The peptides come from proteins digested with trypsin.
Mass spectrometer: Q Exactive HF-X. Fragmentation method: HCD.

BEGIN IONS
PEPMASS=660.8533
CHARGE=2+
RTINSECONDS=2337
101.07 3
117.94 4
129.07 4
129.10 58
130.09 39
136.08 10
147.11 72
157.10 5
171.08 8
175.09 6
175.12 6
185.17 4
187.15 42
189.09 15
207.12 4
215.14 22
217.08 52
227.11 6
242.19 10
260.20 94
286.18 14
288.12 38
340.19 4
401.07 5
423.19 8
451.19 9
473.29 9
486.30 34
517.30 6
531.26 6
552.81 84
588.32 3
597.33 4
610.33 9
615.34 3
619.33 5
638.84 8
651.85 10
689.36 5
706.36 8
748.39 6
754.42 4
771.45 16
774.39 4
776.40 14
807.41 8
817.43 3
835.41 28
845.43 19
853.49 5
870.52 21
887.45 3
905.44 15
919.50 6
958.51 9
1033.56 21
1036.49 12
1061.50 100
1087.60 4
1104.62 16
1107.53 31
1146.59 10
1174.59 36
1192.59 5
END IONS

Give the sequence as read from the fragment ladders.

The precursor ion at m/z 660.8533 carries charge 2+, so its neutral mass is 1319.692 Da.

y series, C-terminal residue first, counted from water plus a proton (19.018):
y1 147.11: +128.09 = K
y2 260.20: +113.09 = L/I
y4 486.30: +226.10 = perhaps E + P (order unknown)
y5 615.34: +129.04 = E
y6 771.45: +156.11 = R
y7 870.52: +99.07 = V
y9 1104.62: +234.10 = perhaps A + Y, or F + S, or H + P (order unknown)
Intact peptide (MH+) less the final y ion: 216.08 = perhaps D + T, or E + S (order unknown)

b fragments, read from the N-terminus, starting with one proton (1.007):
b2 217.08: +216.07 = perhaps D + T, or E + S (order unknown)
b3 288.12: +71.04 = A
b4 451.19: +163.07 = Y
b6 706.36: +255.17 = perhaps R + V (order unknown)
b7 835.41: +129.05 = E
b9 1061.50: +226.09 = perhaps E + P (order unknown)
b10 1174.59: +113.09 = L/I
Final b -> MH+ less water: 128.10 = K

Together the steps give {216.07}AYVRE{226.09}LK, with each open stretch written as its mass. I and L are not distinguished.

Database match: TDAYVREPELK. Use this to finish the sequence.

- TD: calculated 216.075, observed 216.07
- PE: calculated 226.095, observed 226.09
Total: 1319.672 Da calculated, 1319.692 Da from the precursor.

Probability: 99%
Identified fragments:
- 129.10: y1-H2O
- 130.09: y1-NH3
- 136.08: imm. Y
- 147.11: y1
- 189.09: a2
- 217.08: b2
- 227.11: int. EP
- 242.19: y2-H2O
- 260.20: y2
- 288.12: b3
- 340.19: int. PEL
- 423.19: a4
- 451.19: b4
- 486.30: y4
- 517.30: y8++
- 531.26: b9++
- 552.81: y9++
- 597.33: y5-H2O
- 610.33: y10++
- 615.34: y5
- 651.85: parent-H2O++
- 706.36: b6
- 754.42: y6-NH3
- 771.45: y6
- 807.41: a7
- 835.41: b7
- 853.49: y7-NH3
- 870.52: y7
- 1061.50: b9
- 1104.62: y9
- 1146.59: a10
- 1174.59: b10